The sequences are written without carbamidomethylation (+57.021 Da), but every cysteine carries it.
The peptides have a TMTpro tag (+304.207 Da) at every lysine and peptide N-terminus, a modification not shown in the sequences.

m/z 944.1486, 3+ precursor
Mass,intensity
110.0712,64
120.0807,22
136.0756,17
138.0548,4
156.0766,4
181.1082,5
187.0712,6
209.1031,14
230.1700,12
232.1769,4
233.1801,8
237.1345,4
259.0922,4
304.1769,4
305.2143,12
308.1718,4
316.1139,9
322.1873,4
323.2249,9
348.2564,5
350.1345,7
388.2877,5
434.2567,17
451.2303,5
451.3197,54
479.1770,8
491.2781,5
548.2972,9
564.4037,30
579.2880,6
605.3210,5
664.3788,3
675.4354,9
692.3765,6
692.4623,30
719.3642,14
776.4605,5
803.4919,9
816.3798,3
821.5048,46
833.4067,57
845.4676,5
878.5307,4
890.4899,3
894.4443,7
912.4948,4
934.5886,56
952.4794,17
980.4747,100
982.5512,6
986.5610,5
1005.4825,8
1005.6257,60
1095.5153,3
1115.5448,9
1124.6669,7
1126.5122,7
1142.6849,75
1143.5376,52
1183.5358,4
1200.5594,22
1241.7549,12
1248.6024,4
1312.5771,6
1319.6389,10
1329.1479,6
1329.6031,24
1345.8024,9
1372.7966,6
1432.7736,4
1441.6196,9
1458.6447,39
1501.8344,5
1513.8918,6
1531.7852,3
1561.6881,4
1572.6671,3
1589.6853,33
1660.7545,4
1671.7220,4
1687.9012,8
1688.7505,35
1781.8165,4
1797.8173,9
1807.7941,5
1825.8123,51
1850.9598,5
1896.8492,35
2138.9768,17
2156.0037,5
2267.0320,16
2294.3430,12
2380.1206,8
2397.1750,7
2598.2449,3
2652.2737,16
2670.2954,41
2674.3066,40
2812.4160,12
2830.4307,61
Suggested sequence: EGGGNNFYGEEMVHALEQLK, probability 0.99
Elemental formula: C112[13C]14H194N28[15N]4O39S
Theoretical neutral mass: 2829.4253 Da
Matched intensity: 81%
Bond coverage: 19 of 19
Source protein: Glutathione synthetase (Gss, P46413)
Position in protein: 368-387
Species: Rattus norvegicus
Precursor neutral mass: 2829.424 Da
Order not fixed by the main ion series: none
Fragment annotation:
  980.4747 b7
  1142.6849 y7
  110.0712 imm. H
  2830.4307 p
  1005.6257 y6
  833.4067 b6
  934.5886 y5
  451.3197 y1
  1143.5376 b8
  1825.8123 b14
  821.5048 y4
  1458.6447 b11
  1896.8492 b15
  1688.7505 b13
  1589.6853 b12
  564.4037 y2
  692.4623 y3
  1329.6031 b10
  120.0807 imm. F
  1200.5594 b9
  136.0756 imm. Y
  952.4794 a7
  434.2567 b1
  2138.9768 b17
  2267.0320 b18
  719.3642 b5
  209.1031 internal HA
  1241.7549 y8
  305.2143 cleaved tag
  675.4354 y3-17
  1797.8173 a14
  1115.5448 a8
  1441.6196 b11-17
  548.2972 b3
  803.4919 y4-18
  316.1139 internal GEE
  479.1770 internal YGEE
  2380.1206 b19
  1687.9012 y12
  2397.1750 y19
  1126.5122 b8-17
  350.1345 internal YGE
  1124.6669 y7-18
  1312.5771 b10-17
  187.0712 internal GE
  1372.7966 y9
  1850.9598 y13
  451.2303 internal HALE
  491.2781 b2
  605.3210 b4
  181.1082 internal HA-28
  1501.8344 y10
  1807.7941 b14-18
  322.1873 internal HAL
  237.1345 internal VH
  1183.5358 b9-17
  259.0922 internal EE
  308.1718 internal VHA
  1561.6881 a12
  1660.7545 a13
  1671.7220 b13-17
  1572.6671 b12-17
  816.3798 b6-17

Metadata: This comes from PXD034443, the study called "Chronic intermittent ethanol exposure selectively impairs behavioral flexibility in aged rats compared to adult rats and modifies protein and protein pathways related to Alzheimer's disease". The sample material stems from Rattus norvegicus. Sample details: material: hippocampus; time: aged (70 weeks old at start); tmt mix: ethanol gavage and water gavage rats; fraction: 22. Digestion of the proteins employed trypsin. The data come from Q Exactive HF.